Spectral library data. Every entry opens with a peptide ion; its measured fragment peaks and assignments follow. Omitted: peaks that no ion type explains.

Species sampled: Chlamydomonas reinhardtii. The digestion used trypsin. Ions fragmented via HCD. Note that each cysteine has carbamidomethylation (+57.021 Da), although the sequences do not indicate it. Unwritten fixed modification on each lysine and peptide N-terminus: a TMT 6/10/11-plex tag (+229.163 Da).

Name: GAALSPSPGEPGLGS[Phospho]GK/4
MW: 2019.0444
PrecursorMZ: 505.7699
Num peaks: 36
155.081 64 internal PG
157.097 22 internal SP-CO
167.081 6 internal SP-H2O
185.091 13 internal SP
230.169 45 tag ion
251.662 10 y3-H3PO4²⁺
268.164 5 internal PGL
280.172 85 y4-H3PO4²⁺
284.122 50 internal PGE
287.191 10 b1
330.233 12 a2
336.714 3 y5-H3PO4²⁺
358.227 32 b2
371.155 3 internal SPGE
376.274 40 y1
401.270 12 a3
413.751 31 y7-H3PO4²⁺
429.264 100 b3
433.296 42 y2
438.198 9 internal PGEPG
468.208 3 internal PSPGE
502.318 16 y3-H3PO4
514.354 19 a4
542.348 89 b4
555.310 4 y10-H3PO4²⁺
559.338 84 y4-H3PO4
601.386 15 a5
611.369 33 b5-H2O
629.379 71 b5
672.422 10 y5-H3PO4
729.443 18 y6-H3PO4
785.472 5 a7
795.456 11 b7-H2O
813.465 14 b7
826.495 28 y7-H3PO4
1096.575 4 b10
Posterior probability: 99%

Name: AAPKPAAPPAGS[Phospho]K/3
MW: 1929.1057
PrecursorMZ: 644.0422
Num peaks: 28
169.096 11 internal AP
230.169 100 tag ion
273.211 6 a1
301.206 25 b1
335.705 19 y5-H3PO4²⁺
344.247 4 a2
372.242 40 b2
376.274 32 y1
384.232 40 y6-H3PO4²⁺
413.779 48 b4²⁺
433.221 5 y6²⁺
455.313 5 internal PK
497.824 67 b6²⁺
502.316 11 y3-H3PO4
533.342 95 b7²⁺
573.352 22 y4-H3PO4
581.871 4 b8²⁺
611.380 95 precursor-H3PO4³⁺
670.405 45 y5-H3PO4
694.444 19 internal PKPAA
730.952 15 y11-H3PO4²⁺
767.458 65 y6-H3PO4
826.552 12 b4
966.646 5 a6
994.638 19 b6
1006.585 21 y9-H3PO4
1037.680 4 a7
1065.678 27 b7
Posterior probability: 99%

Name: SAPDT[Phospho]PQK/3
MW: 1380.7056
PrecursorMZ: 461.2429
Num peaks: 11
230.169 89 tag ion
301.194 17 y3²⁺
317.201 32 b1
360.242 25 a2
376.274 95 y1
388.237 100 b2
487.305 36 y2-NH3
504.332 43 y2
600.316 53 b4
601.384 10 y3
683.352 16 b5-H3PO4
Posterior probability: 99%

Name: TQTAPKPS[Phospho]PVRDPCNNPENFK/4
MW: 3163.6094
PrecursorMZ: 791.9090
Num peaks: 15
120.080 6 Imm-F
230.169 100 tag ion
331.216 7 b1
376.273 38 y1
523.341 52 y2
543.336 58 b6²⁺
560.321 18 b3
626.374 64 b8-H3PO4²⁺
631.357 24 b4
637.385 24 y3
766.426 8 y4
859.994 7 b12-H3PO4²⁺
863.479 28 y5
908.447 8 y13²⁺
1348.650 8 y9
Posterior probability: 99%